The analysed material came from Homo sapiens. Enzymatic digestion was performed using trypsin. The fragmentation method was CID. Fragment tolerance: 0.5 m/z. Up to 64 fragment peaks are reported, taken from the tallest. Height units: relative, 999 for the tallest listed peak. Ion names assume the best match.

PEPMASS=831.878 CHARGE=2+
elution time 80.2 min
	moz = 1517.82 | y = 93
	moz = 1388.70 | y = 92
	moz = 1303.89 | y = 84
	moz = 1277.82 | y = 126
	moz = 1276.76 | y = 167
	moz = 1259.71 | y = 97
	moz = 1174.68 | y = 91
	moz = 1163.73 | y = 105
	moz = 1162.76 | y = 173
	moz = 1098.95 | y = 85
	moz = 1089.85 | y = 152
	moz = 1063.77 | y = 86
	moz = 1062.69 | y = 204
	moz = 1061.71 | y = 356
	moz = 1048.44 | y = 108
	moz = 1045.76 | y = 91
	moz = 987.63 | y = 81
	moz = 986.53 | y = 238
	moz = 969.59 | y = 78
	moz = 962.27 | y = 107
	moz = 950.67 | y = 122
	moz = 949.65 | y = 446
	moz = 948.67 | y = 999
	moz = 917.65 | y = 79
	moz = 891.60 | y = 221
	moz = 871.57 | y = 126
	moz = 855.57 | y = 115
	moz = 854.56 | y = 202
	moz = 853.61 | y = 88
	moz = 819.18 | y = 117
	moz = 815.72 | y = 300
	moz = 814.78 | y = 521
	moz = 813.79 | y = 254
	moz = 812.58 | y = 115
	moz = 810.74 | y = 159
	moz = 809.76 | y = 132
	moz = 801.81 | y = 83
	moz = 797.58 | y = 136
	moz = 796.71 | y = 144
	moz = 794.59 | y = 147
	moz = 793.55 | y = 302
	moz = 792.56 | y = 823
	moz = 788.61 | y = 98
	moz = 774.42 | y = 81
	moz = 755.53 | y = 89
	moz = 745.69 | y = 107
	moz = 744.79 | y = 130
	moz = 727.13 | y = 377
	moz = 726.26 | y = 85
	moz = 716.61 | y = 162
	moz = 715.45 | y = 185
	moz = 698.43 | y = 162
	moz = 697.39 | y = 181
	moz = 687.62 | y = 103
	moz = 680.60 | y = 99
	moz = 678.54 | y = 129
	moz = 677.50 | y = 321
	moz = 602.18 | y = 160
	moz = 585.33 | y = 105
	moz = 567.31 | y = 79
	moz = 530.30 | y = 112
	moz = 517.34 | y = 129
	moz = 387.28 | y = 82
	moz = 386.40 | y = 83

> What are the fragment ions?
517.34 [y4] | 677.50 [y5 +C[Carbamidomethyl]] | 792.56 [y6 +D] | 891.60 [y7 +V] | 948.67 [y8 +G] | 1061.71 [y9 +L] | 1162.76 [y10 +T] | 1276.76 [y11 +N] | 387.28 [b3 +C[Propionamide]PD] | 715.45 [b6 +NTL] | 871.57 [b8 +GV] | 986.53 [b9 +D] | 1259.71 [b11 +C[Carbamidomethyl]I] | 1388.70 [b12 +E] | 386.40 [y3-H2O] | 585.33 [b5-NH3] | 697.39 [b6-H2O] | 755.53 [b7-NH3] | 853.61 [b8-H2O] | 854.56 [b8-NH3] | 969.59 [b9-NH3] | 678.54 [y5 M+1] | 793.55 [y6 M+1] | 855.57 [b8-NH3 M+1] | 949.65 [y8 M+1] | 987.63 [b9 M+1] | 1062.69 [y9 M+1] | 1163.73 [y10 M+1] | 1277.82 [y11 M+1]

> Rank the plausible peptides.
C[Propionamide]PDNTLGVDC[Carbamidomethyl]IEQK - probable, 90%

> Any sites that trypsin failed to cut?
Missed sites: 0.

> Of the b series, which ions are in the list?
b3, b6, b8, b9, b11 and b12.